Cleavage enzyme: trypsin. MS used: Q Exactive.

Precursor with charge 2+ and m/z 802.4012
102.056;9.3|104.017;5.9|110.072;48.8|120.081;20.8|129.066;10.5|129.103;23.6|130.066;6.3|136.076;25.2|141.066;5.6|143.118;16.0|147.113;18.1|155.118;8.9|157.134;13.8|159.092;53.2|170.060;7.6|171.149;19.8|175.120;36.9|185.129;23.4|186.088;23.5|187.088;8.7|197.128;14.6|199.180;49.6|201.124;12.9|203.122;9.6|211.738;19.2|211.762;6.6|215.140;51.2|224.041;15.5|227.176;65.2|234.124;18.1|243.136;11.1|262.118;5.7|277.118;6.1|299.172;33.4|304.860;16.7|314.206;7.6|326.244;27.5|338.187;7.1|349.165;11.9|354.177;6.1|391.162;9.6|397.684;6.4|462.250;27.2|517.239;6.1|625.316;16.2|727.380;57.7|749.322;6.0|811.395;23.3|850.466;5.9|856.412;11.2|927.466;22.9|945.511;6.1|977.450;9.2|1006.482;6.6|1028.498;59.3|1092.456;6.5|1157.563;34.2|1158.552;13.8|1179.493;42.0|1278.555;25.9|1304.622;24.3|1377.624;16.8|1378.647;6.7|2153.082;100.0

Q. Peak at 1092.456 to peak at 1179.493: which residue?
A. The difference is 87.037, which corresponds to serine (S), residue mass 87.032.

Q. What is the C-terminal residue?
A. Arginine, i.e. R.

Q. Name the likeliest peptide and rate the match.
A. IIVVSDDIAQDEMR (99%)

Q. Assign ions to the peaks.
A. 175.12 -> y1, 749.32 -> y6, 977.45 -> y8, 1092.46 -> y9, 1179.49 -> y10, 1278.56 -> y11, 1377.62 -> y12, 227.18 -> b2, 326.24 -> b3, 199.18 -> a2, 102.06 -> imm(E)

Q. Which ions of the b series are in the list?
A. b2 and b3.